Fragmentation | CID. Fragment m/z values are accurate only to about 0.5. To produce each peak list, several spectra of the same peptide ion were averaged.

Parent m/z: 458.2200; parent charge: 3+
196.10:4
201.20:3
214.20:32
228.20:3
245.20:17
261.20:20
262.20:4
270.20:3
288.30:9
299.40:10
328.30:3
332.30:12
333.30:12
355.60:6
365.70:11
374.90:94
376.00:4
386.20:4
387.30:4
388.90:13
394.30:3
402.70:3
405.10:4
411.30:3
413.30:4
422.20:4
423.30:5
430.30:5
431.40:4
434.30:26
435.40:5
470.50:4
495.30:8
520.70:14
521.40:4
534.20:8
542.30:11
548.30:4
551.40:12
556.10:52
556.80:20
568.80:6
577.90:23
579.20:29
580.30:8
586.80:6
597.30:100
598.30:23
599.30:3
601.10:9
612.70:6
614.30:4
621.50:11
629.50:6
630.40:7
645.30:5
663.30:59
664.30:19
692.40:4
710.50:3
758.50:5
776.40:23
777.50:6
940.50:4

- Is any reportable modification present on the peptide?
  Yes, the peptide has oxidation on M4.

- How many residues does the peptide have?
  Peptide length = 11 residues.

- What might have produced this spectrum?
  ISWM[Oxidation]EIYTGEK (high, 99%)

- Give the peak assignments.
  434.30,y4
597.30,y5
299.40,y5++
710.50,y6
586.80,y9++
630.40,y10++
201.20,b2
534.20,b4
663.30,b5
332.30,b5++
776.40,b6
388.90,b6++
520.70,b8++
692.40,y6-H2O
577.90,y9-H2O++
621.50,y10-H2O++
645.30,b5-H2O
435.40,y4 iso1
598.30,y5 iso1
664.30,b5 iso1
777.50,b6 iso1